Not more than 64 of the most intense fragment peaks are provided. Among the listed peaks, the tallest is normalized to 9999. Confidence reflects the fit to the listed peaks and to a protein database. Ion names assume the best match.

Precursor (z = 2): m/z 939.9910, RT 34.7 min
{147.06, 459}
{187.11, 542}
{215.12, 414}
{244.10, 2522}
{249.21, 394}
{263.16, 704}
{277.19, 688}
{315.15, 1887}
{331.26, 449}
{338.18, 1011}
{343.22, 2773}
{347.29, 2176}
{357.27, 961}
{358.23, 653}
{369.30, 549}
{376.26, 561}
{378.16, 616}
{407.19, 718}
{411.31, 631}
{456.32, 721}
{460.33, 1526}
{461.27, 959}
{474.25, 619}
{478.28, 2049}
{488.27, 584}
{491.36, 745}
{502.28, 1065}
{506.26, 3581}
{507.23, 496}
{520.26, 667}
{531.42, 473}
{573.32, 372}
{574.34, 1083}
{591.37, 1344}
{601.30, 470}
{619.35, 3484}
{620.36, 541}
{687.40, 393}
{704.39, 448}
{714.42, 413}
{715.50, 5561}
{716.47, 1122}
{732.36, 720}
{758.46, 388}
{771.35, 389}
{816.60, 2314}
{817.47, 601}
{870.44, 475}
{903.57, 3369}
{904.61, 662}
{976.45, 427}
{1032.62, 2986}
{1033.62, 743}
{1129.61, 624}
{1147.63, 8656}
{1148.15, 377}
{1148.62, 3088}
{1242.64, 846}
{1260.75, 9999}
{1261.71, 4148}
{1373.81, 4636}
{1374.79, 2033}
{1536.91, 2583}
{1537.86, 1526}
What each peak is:
  147.06 y(1)
  244.10 b(3)
  315.15 a(4)
  343.22 b(4)
  347.29 y(3)
  460.33 y(4)
  478.28 a(5)
  488.27 b(5)-H2O
  506.26 b(5)
  507.23 b(5) M+1
  531.42 y(5)
  574.34 y(11)²⁺
  591.37 a(6)
  601.30 b(6)-H2O
  619.35 b(6)
  620.36 b(6) M+1
  687.40 y(13)²⁺
  704.39 a(7)
  714.42 b(7)-H2O
  715.50 y(7)
  716.47 y(7) M+1
  732.36 b(7)
  816.60 y(8)
  817.47 y(8) M+1
  903.57 y(9)
  904.61 y(9) M+1
  976.45 b(9)
  1032.62 y(10)
  1033.62 y(10) M+1
  1129.61 y(11)-H2O
  1147.63 y(11)
  1242.64 y(12)-H2O
  1260.75 y(12)
  1373.81 y(13)
  1374.79 y(13) M+1
  1536.91 y(14)
  1537.86 y(14) M+1
Proposed peptides:
- GADVYIIDESTPSAISLK (confidence 99%)
PTMs: none
Monoisotopic mass: 1877.9622 Da
Mass error: +2.8 ppm
Matched intensity: 77%
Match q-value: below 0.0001
Protein: UDP-glucose/GDP-mannose dehydrogenase (Nmar_0094, A9A133)
Position in protein: 26-43
Observed mass: 1877.967 Da
Residues whose order the peaks leave open: G1-D3, P12-S13, S16-L17

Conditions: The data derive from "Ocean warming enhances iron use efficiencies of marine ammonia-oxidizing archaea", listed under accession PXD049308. The specimen is from Nitrosopumilus maritimus SCM1. Sample conditions: strain: SCM1; material: whole cells; medium: trace metal clean medium with 1 mM ammonia. Proteolysis was carried out with trypsin. The data come from Orbitrap Fusion. Fragment masses are of low resolution, good to about 0.5 m/z.